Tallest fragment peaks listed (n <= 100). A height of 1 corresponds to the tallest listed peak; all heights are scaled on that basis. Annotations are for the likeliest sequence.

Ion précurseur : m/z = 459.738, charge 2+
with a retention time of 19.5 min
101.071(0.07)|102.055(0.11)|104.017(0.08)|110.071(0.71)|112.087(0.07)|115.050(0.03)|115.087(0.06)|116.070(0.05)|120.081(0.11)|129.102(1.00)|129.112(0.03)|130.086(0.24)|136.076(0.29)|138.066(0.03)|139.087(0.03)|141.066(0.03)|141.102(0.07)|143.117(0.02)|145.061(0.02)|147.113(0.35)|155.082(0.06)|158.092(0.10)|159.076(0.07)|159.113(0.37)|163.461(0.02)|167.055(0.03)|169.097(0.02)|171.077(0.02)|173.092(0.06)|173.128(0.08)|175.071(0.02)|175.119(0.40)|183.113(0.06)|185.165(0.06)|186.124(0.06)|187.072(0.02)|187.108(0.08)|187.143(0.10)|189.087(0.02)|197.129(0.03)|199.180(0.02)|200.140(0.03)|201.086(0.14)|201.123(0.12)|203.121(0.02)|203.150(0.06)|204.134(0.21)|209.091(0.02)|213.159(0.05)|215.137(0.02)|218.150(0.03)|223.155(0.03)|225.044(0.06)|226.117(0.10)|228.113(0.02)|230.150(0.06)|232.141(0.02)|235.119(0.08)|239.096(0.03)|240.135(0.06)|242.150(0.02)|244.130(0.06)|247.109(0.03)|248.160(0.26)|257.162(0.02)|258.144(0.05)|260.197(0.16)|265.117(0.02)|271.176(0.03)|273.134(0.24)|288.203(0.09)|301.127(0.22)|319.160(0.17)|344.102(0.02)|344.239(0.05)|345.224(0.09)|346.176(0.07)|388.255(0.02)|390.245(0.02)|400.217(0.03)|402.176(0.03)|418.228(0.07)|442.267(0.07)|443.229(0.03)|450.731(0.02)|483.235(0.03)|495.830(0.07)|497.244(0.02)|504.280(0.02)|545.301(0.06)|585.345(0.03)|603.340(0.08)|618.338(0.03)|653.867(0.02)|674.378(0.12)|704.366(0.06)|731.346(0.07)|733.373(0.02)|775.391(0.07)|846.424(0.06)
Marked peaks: y1 (147.113), y2 (204.134), y3 (319.160), y4 (418.228), y6 (618.338), b2 (301.127), b3 (402.176), y1-H2O (129.102), y1-NH3 (130.086), y2-H2O (186.124), y2-NH3 (187.108), y4-H2O (400.217), b4-H2O (483.235), a2 (273.134), parent-H2O++ (450.731), immonium H (110.071), immonium Y (136.076)
Candidate: HYTVVN[Deamidated]GK (firm)
Mods: deamidation on N6; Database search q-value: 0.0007; From protein: Glucosaminyl (N-acetyl) transferase 1, core 2 (GCNT1, A0A0B8RZK2); Residues: 258-265; Organism: Sus scrofa; Measured neutral mass: 917.461 Da; Order taken from the database: H1-Y2

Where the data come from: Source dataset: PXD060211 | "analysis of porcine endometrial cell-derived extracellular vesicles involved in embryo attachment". Organism: Sus scrofa domesticus. Experimental condition: strain: primary endometrial cells; material: extracellular vesicles from cell culture medium; medium: DMEM without fetal bovine serum. Proteolytic enzyme: trypsin. The mass spectrometer used for acquisition was Q Exactive.